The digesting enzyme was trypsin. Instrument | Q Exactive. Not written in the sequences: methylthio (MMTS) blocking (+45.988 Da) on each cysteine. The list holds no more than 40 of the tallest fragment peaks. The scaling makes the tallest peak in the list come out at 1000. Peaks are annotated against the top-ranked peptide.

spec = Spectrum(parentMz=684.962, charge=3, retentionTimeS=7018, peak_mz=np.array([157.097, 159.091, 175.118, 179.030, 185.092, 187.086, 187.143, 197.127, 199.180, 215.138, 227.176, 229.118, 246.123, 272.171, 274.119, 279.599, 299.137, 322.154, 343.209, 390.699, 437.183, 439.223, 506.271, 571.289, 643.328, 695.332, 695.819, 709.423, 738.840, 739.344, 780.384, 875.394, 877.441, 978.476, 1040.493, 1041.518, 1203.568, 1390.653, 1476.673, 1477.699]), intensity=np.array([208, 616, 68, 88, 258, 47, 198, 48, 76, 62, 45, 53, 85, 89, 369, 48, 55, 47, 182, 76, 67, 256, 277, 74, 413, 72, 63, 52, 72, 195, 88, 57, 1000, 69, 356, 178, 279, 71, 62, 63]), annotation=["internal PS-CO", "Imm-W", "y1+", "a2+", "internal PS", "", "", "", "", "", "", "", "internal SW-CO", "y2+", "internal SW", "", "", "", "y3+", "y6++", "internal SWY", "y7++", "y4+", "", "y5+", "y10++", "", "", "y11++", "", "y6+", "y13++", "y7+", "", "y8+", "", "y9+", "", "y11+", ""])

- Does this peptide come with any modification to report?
  No.

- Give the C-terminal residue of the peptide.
  Arginine [R].

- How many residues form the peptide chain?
  The peptide has 16 residues.

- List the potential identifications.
  - GCPSWSWYYPHHYAPR [secure, 99%]

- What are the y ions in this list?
  y1, y2, y3, y4, y5, y6, y7, y8, y9, y10, y11 and y13.

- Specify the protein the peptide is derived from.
  5'-3' exoribonuclease 1 (XRN1, P22147), residues 551 to 566.

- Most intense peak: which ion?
  That's y7+ at m/z 877.441, in other words the last 7 residues (PHHYAPR), charge 1+.

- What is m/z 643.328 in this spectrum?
  Peak m/z 643.328 -> y5+: the last 5 residues (HYAPR), charge 1+.